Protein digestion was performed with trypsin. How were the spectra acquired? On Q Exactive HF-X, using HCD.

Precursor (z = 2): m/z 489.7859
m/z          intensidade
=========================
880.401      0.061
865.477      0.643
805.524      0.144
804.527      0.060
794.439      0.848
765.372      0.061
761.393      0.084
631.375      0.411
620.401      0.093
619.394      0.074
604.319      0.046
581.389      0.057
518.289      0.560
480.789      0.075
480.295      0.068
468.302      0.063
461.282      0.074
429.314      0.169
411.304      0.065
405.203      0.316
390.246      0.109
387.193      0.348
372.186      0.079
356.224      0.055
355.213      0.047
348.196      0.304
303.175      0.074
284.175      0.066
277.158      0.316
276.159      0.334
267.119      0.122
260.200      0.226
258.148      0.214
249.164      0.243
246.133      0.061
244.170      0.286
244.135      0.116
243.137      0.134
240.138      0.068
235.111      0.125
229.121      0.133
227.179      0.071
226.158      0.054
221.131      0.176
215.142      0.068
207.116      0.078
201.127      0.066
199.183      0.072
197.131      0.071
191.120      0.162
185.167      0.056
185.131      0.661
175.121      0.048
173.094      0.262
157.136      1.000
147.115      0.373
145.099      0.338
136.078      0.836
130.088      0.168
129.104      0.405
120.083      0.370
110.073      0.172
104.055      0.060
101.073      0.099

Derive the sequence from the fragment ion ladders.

For precursor m/z 489.7859 and charge 2+: neutral mass 977.557 Da.

y fragments, read from the C-terminus, starting with one water and one proton (19.018):
y1 147.115: +128.097 = K
y2 276.159: +129.044 = E
y3 405.203: +129.044 = E
y4 518.289: +113.086 = L/I
y5 631.375: +113.086 = L/I
y6 794.439: +163.064 = Y
y7 865.477: +71.038 = A
Subtract the last y ion from the whole peptide (MH+): 113.09 = L/I

Here is the b series, read from the N-terminus and starting from a proton (1.007):
b2 185.131: +184.124 = maybe A + L/I; order not shown
b3 348.196: +163.065 = Y
b4 461.282: +113.086 = L/I

Spectrum assigned to IAYLIEEK (calc. 977.543 Da). The masses do not tell L from I, so that choice is not read from the ladders.

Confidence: 99%
Identified fragments: 147.115 is y1, 276.159 is y2, 405.203 is y3, 518.289 is y4, 631.375 is y5, 794.439 is y6, 865.477 is y7, 185.131 is b2, 348.196 is b3, 461.282 is b4, 129.104 is y1-H2O, 130.088 is y1-NH3, 258.148 is y2-H2O, 387.193 is y3-H2O, 157.136 is a2, 199.183 is LI-CO internal, 207.116 is AY-CO internal, 215.142 is IE-CO internal, 227.179 is LI internal, 235.111 is AY internal, 243.137 is IE internal, 249.164 is YL-CO internal, 277.158 is YL internal, 356.224 is LIE internal, 390.246 is YLI internal, 136.078 is immonium Y